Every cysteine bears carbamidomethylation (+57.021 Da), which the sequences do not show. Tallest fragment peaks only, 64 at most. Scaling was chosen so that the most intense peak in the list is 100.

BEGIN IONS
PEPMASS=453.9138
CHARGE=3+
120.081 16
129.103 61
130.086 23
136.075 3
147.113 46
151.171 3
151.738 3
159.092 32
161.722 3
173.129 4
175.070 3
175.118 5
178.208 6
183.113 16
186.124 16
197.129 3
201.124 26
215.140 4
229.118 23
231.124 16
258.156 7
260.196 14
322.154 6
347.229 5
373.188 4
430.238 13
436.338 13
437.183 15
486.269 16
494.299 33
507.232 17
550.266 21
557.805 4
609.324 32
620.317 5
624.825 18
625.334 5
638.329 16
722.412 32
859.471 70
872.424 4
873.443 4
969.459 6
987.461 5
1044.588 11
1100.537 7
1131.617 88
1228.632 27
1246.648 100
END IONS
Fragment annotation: y_1 (147.113), y_2 (260.196), y_3 (347.229), y_4 (494.299), y_5 (609.324), y_6 (722.412), y_7 (859.471), y_7++ (430.238), y_9 (1044.588), y_10 (1131.617), y_11 (1246.648), b_2 (229.118), b_6 (638.329), b_10 (1100.537), y_1-H2O (129.103), y_1-NH3 (130.086), y_10-NH3++ (557.805), y_11-H2O (1228.632), b_6-H2O (620.317), a_2 (201.124), GK internal (186.124), F immonium (120.081)
Best match: LDSGKHIDFSLK
How sure: 99%
Next best: none
Chemical formula: C61H98N16O19; Monoisotopic mass: 1358.7194 Da; Share of listed intensity explained: 73%; Bonds covered: 10 of 11

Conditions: The study's record names Spodoptera frugiperda and Trichoplusia ni. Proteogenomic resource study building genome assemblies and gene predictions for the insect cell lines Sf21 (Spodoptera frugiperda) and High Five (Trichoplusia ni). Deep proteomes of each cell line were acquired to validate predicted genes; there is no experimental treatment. The sample: strain: High Five; material: cells; extract: tryptic peptides, high pH reversed-phase prefractionated; method: MaxQuant Andromeda peak list, HCD FTMS. Peptides were produced with trypsin as the protease. The software merged each recognised isotope cluster into one peak at charge 1.